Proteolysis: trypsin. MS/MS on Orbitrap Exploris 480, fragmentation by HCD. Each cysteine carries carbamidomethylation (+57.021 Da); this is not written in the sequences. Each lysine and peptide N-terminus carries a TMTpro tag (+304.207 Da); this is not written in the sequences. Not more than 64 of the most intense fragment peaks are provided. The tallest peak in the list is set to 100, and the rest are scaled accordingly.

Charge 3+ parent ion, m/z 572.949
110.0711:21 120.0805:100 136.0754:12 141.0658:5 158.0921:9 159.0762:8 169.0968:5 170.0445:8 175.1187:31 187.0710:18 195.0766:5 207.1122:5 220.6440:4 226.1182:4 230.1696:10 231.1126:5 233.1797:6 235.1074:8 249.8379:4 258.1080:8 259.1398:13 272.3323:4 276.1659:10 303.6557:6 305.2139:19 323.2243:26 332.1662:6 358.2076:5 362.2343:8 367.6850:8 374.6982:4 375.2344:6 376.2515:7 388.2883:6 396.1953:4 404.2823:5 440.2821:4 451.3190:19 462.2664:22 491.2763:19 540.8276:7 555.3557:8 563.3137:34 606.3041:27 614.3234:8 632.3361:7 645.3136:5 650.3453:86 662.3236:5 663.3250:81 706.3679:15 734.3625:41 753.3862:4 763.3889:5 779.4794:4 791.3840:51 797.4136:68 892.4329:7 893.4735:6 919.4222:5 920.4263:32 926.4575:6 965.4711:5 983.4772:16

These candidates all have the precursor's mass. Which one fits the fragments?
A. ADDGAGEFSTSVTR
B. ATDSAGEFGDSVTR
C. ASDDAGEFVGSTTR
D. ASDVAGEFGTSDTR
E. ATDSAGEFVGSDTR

A

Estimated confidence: near certain, 99%
Annotation:
ion	m/z
Imm-F	120.0805
y1-NH3+	158.0921
internal-GE-CO	159.0762
y1+	175.1187
internal-GE	187.0710
internal-FS-CO	207.1122
internal-FS	235.1074
internal-AGE	258.1080
y2-NH3+	259.1398
y2+	276.1659
tag ion	305.2139
y3-NH3+	358.2076
y3+	375.2344
b1+	376.2515
y4+	462.2664
b2+	491.2763
y5+	563.3137
b3+	606.3041
y6-H2O+	632.3361
b4-H2O+	645.3136
y6+	650.3453
b4+	663.3250
a5+	706.3679
b5+	734.3625
a6+	763.3889
b6+	791.3840
y7+	797.4136
a7+	892.4329
b7+	920.4263
y8+	926.4575
y9-H2O+	965.4711
y9+	983.4772